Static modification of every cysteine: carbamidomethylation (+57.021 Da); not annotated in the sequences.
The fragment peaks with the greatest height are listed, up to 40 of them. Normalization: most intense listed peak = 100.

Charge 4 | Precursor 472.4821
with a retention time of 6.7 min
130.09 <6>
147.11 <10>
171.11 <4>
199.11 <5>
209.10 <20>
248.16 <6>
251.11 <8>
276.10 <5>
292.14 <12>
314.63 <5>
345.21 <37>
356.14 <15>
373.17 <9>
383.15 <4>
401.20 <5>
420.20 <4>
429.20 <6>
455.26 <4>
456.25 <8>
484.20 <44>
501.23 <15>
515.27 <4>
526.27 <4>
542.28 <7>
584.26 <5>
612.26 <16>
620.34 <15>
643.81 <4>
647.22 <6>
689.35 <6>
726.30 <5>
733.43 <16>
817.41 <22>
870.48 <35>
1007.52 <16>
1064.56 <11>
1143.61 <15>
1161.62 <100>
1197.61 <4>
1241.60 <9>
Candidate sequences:
1. AHM(ox)QQNPGHHLFQPTK: 99%
Mods: oxidation on M3
Molecular formula: C82H123N27O23S
Precursor error: -0.7 ppm
Explained intensity: 79%
Backbone bonds with an ion: 12 of 15
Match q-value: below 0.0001
Residues whose order the peaks leave open: A1-H2, G8-H9, F12-Q13
Matched peaks: 130.09 y1-NH3 | 147.11 y1 | 171.11 int PT-CO | 199.11 int PT | 209.10 b2 | 248.16 y2 | 276.10 int M(ox)Q | 292.14 b3-CH4SO | 345.21 y3 | 356.14 b3 | 420.20 b4-CH4SO | 429.20 int PGHH | 455.26 y4-H2O | 456.25 y4-NH3 | 484.20 b4 | 526.27 int HLFQ | 542.28 int PGHHL | 584.26 a5 | 612.26 b5 | 620.34 y5 | 689.35 int PGHHLF | 726.30 b6 | 733.43 y6 | 870.48 y7 | 1064.56 y9 | 1143.61 y10-H2O | 1161.62 y10

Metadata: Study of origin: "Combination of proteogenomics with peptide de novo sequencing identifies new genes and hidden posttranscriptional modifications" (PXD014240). The sample under study is from Sordaria macrospora. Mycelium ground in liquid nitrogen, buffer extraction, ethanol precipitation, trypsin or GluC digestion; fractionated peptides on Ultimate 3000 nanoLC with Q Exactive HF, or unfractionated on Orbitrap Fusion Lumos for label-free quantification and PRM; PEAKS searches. Conditions of this sample: strain: R19027 (wild type); genotype: wild type; genome: PRJNA391581; material: mycelium; time: 7 days; medium: BMM liquid medium; method: trypsin digestion, pH 8. Peptides were generated by digestion with trypsin.